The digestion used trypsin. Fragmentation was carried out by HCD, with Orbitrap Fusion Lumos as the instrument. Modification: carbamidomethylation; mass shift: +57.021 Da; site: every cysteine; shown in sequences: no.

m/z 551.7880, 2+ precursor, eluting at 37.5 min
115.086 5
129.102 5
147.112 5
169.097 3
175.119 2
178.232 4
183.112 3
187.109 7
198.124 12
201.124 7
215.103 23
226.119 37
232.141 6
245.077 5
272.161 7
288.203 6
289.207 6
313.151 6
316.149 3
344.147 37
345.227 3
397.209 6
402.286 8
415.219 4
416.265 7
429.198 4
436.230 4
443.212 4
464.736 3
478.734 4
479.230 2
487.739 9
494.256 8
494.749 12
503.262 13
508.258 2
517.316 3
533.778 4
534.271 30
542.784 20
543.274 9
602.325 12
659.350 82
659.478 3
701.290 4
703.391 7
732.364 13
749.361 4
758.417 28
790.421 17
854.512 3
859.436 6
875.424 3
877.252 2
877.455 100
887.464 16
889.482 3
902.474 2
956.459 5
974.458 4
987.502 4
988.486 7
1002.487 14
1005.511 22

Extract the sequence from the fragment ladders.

Neutral mass 1101.561 Da (precursor m/z 551.7880, 2+).

y series, reading in from the C-terminus, initial value water plus a proton (19.018):
y1 147.112: +128.094 = K
y3 402.286: +255.174 = maybe R + V; order not shown
y4 517.316: +115.030 = D
y5 703.391: +186.075 = W
y6 790.421: +87.030 = S
y7 877.455: +87.034 = S
y8 1005.511: +128.056 = Q
MH+ minus the last y ion: 97.06 = P

b series from the N-terminal end, starting value H+ (1.007):
b2 226.119: +225.112 = maybe P + Q; order not shown
b3 313.151: +87.032 = S
b(n) 701.290: +388.139 = unidentified residues
b(n) 956.459: +255.169 = maybe R + V; order not shown
MH+ - H2O - last b ion: 128.10 = K

Reading, N- to C-terminus: PQSSWD[255.169 Da]K (unresolved stretches are given as masses).

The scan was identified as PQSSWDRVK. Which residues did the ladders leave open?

255.169 Da is RV, whose residues add up to 255.170.
The peptide's calculated mass is 1101.557 Da.

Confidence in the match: 99%
Peak assignments:
  877.46 y7+
  226.12 b2+
  1005.51 y8+
  542.78 parent-H2O++
  790.42 y6+
  503.26 y8++
  198.12 a2+
  494.75 y8-NH3++
  543.27 parent-NH3++
  402.29 y3+
  494.26 y8-H2O++
  988.49 y8-NH3+
  703.39 y5+
  859.44 y7-H2O+
  313.15 b3+
  129.10 y1-H2O+
  956.46 b8+
  147.11 y1+
  478.73 b8++
  987.50 y8-H2O+
  701.29 b6+
  429.20 b7++
  517.32 y4+